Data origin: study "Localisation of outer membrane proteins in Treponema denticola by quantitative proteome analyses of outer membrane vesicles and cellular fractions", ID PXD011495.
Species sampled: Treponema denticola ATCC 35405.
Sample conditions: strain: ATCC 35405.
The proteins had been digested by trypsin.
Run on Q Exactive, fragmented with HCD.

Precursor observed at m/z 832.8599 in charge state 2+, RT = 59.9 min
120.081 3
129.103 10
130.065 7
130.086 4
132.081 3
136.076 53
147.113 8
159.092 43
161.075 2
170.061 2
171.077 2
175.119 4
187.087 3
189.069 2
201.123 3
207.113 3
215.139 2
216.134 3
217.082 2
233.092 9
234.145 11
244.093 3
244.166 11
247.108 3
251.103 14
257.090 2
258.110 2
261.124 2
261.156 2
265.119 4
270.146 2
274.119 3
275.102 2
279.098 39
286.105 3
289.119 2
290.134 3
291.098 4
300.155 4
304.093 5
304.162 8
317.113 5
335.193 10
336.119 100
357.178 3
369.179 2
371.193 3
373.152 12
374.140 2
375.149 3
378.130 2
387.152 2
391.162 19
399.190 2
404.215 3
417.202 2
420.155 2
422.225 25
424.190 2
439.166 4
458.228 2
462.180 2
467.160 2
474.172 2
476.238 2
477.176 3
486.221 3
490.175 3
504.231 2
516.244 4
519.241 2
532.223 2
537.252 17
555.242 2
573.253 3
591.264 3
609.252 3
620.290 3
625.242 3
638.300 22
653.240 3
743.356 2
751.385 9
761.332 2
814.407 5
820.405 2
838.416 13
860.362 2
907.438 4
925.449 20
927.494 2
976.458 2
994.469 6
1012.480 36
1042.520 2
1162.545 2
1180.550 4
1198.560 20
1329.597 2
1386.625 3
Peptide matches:
1) YDGMWSSSLTDSTSK, probability 99%
Modifications: none
Theoretical neutral mass: 1663.7036 Da
Precursor error: +1.0 ppm
Bonds covered: 13 of 14
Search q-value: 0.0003
Protein: phosphoenolpyruvate mutase (TDE_1413, Q73MU4)
Protein positions: 187-201
Taxon: Treponema denticola
Measured neutral mass: 1663.705 Da
Order taken from the database: Y1-D2
Assigned peaks: {"129.103": "y1-H2O", "130.086": "y1-NH3", "136.076": "immonium Y", "147.113": "y1", "159.092": "immonium W", "161.075": "GM-CO internal", "189.069": "GM internal", "201.123": "SL internal", "215.139": "LT internal", "216.134": "y2-H2O", "217.082": "TD internal", "234.145": "y2", "251.103": "a2", "274.119": "WS internal", "279.098": "b2", "335.193": "y3", "336.119": "b3", "375.149": "GMW internal", "404.215": "y4-H2O", "422.225": "y4", "439.166": "a4", "462.180": "GMWS internal", "467.160": "b4", "490.175": "DGMW internal", "519.241": "y5-H2O", "537.252": "y5", "620.290": "y6-H2O", "625.242": "a5", "638.300": "y6", "653.240": "b5", "751.385": "y7", "820.405": "y8-H2O", "838.416": "y8", "907.438": "y9-H2O", "925.449": "y9", "994.469": "y10-H2O", "1012.480": "y10", "1180.550": "y11-H2O", "1198.560": "y11", "1329.597": "y12", "1386.625": "y13"}